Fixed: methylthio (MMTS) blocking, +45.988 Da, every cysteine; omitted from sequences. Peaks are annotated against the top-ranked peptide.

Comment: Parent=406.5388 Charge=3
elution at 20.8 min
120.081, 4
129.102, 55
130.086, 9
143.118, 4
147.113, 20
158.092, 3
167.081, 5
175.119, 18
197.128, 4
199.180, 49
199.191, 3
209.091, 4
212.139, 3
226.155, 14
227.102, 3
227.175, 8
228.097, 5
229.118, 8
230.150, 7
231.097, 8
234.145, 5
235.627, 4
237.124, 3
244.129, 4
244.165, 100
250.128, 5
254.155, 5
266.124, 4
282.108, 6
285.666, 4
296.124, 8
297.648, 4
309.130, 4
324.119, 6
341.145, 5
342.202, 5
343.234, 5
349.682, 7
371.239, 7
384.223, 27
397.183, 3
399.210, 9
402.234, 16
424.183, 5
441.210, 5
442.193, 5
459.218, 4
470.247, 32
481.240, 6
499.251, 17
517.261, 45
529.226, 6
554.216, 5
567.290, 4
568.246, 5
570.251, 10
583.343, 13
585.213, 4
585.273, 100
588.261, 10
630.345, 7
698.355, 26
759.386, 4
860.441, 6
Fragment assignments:
mz,ion
147.113,y1 +K
244.165,y2 +P
402.234,y4 +GT
517.261,y5 +D
630.345,y6 +I
759.386,y7 +E
860.441,y8 +T
459.218,b4
588.261,b5 +E
129.102,y1-H2O
130.086,y1-NH3
226.155,y2-H2O
384.223,y4-H2O
499.251,y5-H2O
250.128,y5-H2O^2
341.145,b3-NH3
441.210,b4-H2O
442.193,b4-NH3
570.251,b5-H2O
Sequence: NDKTEIDGTPK (almost certain, 99%)
PTMs: none
Chemical formula: C50H84N14O21
Explained intensity: 45%
Cleavages seen: 7 of 10
Neutral mass: 1216.595 Da

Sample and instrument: Sample from Marchantia polymorpha. For digestion, trypsin was used. MS instrument: Orbitrap Exploris 480 | fragmentation: HCD.